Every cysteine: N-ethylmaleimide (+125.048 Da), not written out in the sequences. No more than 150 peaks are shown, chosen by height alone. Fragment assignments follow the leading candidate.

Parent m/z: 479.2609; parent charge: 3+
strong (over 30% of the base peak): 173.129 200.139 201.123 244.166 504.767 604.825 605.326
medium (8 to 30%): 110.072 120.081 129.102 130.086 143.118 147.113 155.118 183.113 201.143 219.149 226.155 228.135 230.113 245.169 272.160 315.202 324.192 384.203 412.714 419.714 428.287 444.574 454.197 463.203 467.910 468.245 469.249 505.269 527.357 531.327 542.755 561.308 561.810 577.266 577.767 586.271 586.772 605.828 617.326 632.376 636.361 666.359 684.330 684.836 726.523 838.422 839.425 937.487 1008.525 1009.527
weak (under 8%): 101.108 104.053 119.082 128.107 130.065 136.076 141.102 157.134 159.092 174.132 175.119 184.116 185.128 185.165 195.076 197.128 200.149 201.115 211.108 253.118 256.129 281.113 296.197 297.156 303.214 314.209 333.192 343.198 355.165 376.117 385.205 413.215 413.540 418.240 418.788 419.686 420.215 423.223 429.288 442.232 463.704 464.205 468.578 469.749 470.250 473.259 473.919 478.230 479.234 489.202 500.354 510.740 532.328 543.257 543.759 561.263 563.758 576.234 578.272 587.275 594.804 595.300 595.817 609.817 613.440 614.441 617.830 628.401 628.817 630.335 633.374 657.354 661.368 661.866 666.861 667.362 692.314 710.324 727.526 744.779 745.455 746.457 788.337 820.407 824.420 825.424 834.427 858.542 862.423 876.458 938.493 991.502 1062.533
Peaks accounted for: 200.139 a2 | 604.825 y10²⁺ | 504.767 y8²⁺ | 605.326 y10²⁺ 13C | 838.422 y6 | 147.113 y1 | 1008.525 y8 | 272.160 SLA internal | 129.102 y1-H2O | 469.249 y7²⁺ | 120.081 immonium F | 228.135 b2 | 937.487 y7 | 561.308 y9²⁺ | 505.269 y8²⁺ 13C | 561.810 y9²⁺ 13C | 419.714 y6²⁺ | 130.086 y1-NH3 | 605.828 y10²⁺ 13C2 | 839.425 y6 13C | 1009.527 y8 13C | 636.361 y4 | 159.092 immonium W | 211.108 b2-NH3 | 938.493 y7 13C | 296.197 LSL-H2O internal | 661.368 y11²⁺ | 469.749 y7²⁺ 13C | 333.192 y2 | 820.407 y6-H2O | 101.108 immonium K | 661.866 y11²⁺ 13C | 420.215 y6²⁺ 13C | 470.250 y7²⁺ 13C2 | 314.209 LSL internal | 297.156 b3-H2O | 595.817 y10-H2O²⁺ | 473.259 precursor-H2O³⁺ | 991.502 y8-NH3
Best candidate: NLSLAVSDRFWK, probability 99%
Formula: C66H102N18O18
Theoretical neutral mass: 1434.7619 Da
Precursor error: -0.7 ppm
Explained intensity: 41%
Bond coverage: 9 of 11
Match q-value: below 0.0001
Precursor neutral mass: 1434.761 Da
Order taken from the database: S7-D8, R9-F10

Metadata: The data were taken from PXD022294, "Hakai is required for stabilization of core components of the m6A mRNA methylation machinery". This sample is of Drosophila melanogaster origin. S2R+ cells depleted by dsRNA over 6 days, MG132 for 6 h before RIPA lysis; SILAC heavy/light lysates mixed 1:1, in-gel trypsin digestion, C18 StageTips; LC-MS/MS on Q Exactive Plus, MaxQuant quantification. The sample: strain: S2R+; material: cells; genotype: control knockdown (lacZ dsRNA). Digest: trypsin. Instrument: Q Exactive Plus (fragmentation by HCD).